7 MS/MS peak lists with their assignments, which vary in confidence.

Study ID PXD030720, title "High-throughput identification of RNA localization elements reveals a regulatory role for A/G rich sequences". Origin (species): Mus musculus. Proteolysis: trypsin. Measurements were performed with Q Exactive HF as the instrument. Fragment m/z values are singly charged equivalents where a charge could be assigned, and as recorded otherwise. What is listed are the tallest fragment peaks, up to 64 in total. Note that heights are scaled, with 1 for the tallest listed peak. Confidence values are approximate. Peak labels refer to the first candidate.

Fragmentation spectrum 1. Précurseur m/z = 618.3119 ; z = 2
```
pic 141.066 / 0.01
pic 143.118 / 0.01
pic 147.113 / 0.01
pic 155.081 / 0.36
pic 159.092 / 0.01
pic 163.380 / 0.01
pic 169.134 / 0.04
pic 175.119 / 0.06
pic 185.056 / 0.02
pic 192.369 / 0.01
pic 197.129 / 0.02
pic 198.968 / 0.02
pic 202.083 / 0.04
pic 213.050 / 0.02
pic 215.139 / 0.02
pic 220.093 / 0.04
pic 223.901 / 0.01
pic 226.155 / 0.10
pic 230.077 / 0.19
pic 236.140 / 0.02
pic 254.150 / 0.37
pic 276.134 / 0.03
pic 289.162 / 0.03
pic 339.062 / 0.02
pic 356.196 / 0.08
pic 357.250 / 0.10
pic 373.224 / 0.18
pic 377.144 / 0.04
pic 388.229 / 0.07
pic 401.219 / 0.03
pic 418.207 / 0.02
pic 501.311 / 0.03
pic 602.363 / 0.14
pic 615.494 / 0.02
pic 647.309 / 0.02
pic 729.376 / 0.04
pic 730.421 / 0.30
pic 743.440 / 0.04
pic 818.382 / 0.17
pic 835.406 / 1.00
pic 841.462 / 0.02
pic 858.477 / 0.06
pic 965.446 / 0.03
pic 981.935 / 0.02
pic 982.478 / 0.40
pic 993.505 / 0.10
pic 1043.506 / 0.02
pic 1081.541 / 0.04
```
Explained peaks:
* 175.119 = y1
* 289.162 = y2
* 388.229 = y3
* 501.311 = y4
* 602.363 = y5
* 730.421 = y6
* 858.477 = y7
* 230.077 = b2
* 377.144 = b3
* 213.050 = b2-NH3
* 202.083 = a2
Likeliest peptide: DNFQQTLVNR selected as M+1
Assignment confidence: 0.99
Could also be: -
Mods: none
Monoisotopic mass: 1233.6102 Da
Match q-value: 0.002
Protein: DBF4-type zinc finger-containing protein 2 homolog (Zdbf2, Q5SS00)
Residues the ladder does not order: D1-N2

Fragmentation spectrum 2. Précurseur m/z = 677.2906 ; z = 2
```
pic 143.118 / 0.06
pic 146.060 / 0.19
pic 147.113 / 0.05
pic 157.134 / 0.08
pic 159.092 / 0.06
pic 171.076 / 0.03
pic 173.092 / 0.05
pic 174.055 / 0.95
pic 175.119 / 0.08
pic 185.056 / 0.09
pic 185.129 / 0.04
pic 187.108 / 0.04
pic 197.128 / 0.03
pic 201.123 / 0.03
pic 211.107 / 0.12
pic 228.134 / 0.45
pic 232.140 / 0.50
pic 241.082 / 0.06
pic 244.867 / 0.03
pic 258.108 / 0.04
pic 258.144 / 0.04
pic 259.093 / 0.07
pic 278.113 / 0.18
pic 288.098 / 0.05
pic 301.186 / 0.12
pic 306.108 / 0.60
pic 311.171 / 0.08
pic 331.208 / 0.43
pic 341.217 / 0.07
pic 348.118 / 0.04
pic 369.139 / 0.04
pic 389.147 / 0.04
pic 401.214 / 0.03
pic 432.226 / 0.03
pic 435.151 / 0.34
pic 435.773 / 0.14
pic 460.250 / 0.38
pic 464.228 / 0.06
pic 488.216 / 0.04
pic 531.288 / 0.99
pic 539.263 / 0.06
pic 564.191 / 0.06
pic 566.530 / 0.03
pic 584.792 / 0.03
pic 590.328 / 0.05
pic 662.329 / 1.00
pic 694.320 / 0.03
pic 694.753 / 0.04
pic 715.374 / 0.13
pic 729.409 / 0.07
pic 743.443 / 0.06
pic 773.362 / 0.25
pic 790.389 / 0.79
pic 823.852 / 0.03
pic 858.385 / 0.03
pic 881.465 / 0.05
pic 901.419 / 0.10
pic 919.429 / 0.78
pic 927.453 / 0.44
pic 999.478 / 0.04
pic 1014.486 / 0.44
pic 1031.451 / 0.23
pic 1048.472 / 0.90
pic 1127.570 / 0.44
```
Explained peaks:
* 175.119 = y1
* 232.140 = y2
* 331.208 = y3
* 460.250 = y4
* 531.288 = y5
* 662.329 = y6
* 790.389 = y7
* 919.429 = y8
* 1048.472 = y9
* 306.108 = b2
* 435.151 = b3
* 564.191 = b4
* 773.362 = y7-NH3
* 901.419 = y8-H2O
* 1031.451 = y9-NH3
* 288.098 = b2-H2O
* 278.113 = a2
* 241.082 = internal EE-H2O
* 258.108 = internal EQ
* 259.093 = internal EE
* 348.118 = internal W(diox)E
* 389.147 = internal EQM
* 159.092 = W immonium
Likeliest peptide: SW(diox)EEQMAEVGR
Assignment confidence: 0.90
Could also be: -
Mods: dioxidation on W2
Monoisotopic mass: 1352.5667 Da
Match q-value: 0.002
Protein: Transcription factor A, mitochondrial (Tfam, P40630)
Residues the ladder does not order: S1-W2

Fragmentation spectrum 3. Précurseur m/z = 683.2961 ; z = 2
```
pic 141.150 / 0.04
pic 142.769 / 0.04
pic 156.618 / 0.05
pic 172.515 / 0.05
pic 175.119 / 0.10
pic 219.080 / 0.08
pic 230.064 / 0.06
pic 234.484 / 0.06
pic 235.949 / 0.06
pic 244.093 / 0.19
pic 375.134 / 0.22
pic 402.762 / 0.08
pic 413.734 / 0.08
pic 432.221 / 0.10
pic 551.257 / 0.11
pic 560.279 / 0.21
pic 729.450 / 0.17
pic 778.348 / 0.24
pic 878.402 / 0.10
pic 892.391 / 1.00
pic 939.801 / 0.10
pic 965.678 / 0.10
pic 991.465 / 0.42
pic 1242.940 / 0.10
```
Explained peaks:
* 175.119 = y1
* 432.221 = y3
* 560.279 = y4
* 778.348 = y5
* 892.391 = y6
* 991.465 = y7
* 375.134 = b3
* 551.257 = y8-H2O(2+)
* 219.080 = a2
* 244.093 = internal DQ
Likeliest peptide: MDQVNW(diox)QQER
Assignment confidence: 0.90
Could also be: -
Mods: dioxidation on W6
Monoisotopic mass: 1364.5779 Da
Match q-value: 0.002
Protein: HBS1-like protein (Hbs1l, Q69ZS7)
Residues the ladder does not order: M1-Q3, Q8-E9

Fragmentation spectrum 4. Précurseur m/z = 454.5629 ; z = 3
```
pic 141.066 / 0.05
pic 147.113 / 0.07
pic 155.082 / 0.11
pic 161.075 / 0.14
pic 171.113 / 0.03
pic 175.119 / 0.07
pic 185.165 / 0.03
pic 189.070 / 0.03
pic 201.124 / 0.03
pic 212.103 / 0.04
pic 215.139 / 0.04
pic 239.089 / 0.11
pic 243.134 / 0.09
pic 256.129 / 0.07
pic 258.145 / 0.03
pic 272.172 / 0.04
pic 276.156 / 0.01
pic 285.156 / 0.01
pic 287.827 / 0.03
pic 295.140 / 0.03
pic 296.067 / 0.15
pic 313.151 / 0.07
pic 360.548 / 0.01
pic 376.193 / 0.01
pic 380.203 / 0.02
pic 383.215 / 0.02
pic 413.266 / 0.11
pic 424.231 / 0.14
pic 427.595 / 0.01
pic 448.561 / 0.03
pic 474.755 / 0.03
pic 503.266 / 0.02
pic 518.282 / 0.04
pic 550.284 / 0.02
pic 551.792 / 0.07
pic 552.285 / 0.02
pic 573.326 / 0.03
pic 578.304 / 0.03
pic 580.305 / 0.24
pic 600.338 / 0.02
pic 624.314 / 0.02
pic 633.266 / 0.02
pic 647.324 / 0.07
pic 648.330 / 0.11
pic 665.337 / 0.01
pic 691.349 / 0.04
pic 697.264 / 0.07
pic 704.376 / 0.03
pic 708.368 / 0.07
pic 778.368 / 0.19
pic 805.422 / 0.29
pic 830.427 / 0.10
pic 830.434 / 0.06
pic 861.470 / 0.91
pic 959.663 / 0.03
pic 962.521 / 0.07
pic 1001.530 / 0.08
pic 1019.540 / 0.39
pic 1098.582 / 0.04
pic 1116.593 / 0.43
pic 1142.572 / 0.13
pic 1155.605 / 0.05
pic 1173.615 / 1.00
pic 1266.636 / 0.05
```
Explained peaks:
* 175.119 = y1
* 861.470 = y8
* 962.521 = y9
* 1019.540 = y10
* 1116.593 = y11
* 1173.615 = y12
* 189.070 = b2
* 1001.530 = y10-H2O
* 1098.582 = y11-H2O
* 550.284 = y11-NH3(2+)
* 1155.605 = y12-H2O
* 578.304 = y12-H2O(2+)
* 161.075 = a2
* 448.561 = parent-H2O(3+)
* 155.082 = internal GP
* 212.103 = internal GPG
* 256.129 = internal PGT
* 313.151 = internal GPGT
Likeliest peptide: GMGPGTPAGYGR(me2)GR
Assignment confidence: 0.25
Could also be: other (confidence 0.75)

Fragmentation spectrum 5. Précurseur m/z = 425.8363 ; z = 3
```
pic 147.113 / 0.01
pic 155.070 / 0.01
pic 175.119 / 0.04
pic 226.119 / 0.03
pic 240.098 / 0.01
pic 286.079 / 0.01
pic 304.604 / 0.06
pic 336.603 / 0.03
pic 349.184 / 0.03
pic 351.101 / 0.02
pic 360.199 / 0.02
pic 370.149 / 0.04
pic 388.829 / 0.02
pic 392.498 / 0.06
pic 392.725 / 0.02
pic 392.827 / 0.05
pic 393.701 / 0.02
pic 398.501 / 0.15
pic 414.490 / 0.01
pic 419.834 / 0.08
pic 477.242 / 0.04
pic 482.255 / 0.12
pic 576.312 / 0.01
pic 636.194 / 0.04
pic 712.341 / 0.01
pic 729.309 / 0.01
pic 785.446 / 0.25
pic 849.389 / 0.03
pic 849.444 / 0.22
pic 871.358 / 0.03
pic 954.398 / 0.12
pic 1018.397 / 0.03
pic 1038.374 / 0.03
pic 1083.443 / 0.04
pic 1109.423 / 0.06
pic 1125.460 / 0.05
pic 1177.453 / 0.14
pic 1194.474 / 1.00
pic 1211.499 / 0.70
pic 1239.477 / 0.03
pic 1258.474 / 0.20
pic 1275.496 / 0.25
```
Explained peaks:
* 175.119 = y1
* 349.184 = y3
* 477.242 = y4
* 576.312 = y5
* 871.358 = y7
* 1018.397 = y8
* 954.398 = y8-CH4SO
* 1083.443 = y9-CH4SO
* 240.098 = b2-H2O
* 636.194 = b5-CH4SO
* 419.834 = parent-H2O(3+)
* 1275.496 = parent
Likeliest peptide: QEM(ox)QEVQSSR + a calcium ion in place of two protons (+37.947 Da) (site open)
Assignment confidence: 0.40
Could also be: other (confidence 0.60)

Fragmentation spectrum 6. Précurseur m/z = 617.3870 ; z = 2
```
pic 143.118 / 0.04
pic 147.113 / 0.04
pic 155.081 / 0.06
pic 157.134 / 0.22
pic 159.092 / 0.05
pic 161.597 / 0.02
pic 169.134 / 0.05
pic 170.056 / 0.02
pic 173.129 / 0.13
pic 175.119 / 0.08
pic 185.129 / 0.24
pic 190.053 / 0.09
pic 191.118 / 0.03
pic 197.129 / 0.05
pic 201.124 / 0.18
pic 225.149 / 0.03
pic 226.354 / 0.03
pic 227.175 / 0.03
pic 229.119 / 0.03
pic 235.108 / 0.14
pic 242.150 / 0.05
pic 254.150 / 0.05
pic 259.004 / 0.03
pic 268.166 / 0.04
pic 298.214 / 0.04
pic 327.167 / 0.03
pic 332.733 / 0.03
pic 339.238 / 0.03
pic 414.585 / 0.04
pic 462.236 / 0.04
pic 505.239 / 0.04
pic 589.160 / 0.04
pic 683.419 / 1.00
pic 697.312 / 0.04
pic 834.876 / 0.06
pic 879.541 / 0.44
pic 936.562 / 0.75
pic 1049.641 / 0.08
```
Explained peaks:
* 175.119 = y1
* 683.419 = y6
* 879.541 = y8
* 936.562 = y9
* 1049.641 = y10
* 185.129 = b2
* 298.214 = b3
* 157.134 = a2
* 155.081 = internal GP
* 169.134 = internal PV-CO
* 197.129 = internal PV
* 227.175 = internal LL
* 242.150 = internal LQ
* 254.150 = internal GPV
* 268.166 = internal LGP
Likeliest peptide: ALLGPVPGLQLR
Assignment confidence: 0.85
Could also be: other (confidence 0.15)
Mods: none
Monoisotopic mass: 1232.7605 Da
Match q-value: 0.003
Protein: Microtubule-associated protein 1S (Map1s, Q8C052)
Residues the ladder does not order: A1-L2, P5-V6, P7-L11

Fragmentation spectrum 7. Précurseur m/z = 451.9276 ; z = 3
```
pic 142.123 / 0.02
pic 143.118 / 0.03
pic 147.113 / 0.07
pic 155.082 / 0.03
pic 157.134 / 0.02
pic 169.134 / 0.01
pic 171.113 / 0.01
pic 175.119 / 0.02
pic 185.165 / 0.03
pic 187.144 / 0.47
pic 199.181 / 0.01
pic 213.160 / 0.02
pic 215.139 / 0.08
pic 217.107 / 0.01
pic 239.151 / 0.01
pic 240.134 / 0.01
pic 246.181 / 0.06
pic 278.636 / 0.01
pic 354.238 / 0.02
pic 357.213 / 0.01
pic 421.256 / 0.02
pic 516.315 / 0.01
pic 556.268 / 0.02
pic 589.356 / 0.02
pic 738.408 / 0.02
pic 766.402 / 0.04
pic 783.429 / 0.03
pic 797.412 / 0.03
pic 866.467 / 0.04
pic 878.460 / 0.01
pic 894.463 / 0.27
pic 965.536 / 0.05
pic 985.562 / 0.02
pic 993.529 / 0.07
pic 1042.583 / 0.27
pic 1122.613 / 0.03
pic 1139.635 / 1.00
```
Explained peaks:
* 147.113 = y1
* 246.181 = y2
* 985.562 = y8
* 1042.583 = y9
* 1139.635 = y10
* 215.139 = b2
* 357.213 = y3-NH3
* 1122.613 = y10-NH3
* 187.144 = a2
* 155.082 = internal PG
* 556.268 = internal PGMNR
Likeliest peptide: TLPGMNRPIQVK
Assignment confidence: 0.90
Could also be: -
Mods: none
Monoisotopic mass: 1352.7598 Da
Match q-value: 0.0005
Residues the ladder does not order: T1-L2, M5-Q10